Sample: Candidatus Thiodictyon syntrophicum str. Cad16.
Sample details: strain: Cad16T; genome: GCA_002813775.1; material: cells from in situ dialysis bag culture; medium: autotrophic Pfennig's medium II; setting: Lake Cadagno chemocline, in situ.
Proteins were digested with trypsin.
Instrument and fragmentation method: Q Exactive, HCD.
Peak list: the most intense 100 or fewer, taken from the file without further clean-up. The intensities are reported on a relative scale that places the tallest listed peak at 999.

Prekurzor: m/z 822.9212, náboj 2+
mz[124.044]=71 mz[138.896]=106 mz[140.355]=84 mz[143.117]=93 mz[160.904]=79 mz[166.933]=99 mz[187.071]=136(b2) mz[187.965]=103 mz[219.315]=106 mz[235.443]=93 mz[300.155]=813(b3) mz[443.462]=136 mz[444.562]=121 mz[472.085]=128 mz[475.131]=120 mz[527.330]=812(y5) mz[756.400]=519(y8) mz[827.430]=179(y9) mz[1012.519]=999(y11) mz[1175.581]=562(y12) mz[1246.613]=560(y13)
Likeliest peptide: DALVAYGQAGGDAPLAR
Confidence: almost certain
Modifications: none
Share of listed intensity explained: 77%
Bonds covered: 8 of 16
From protein: Phosphate-specific transport system accessory protein PhoU (THSYN_17535, A0A2K8UGW5)
Species: Candidatus Thiodictyon
Observed mass: 1643.828 Da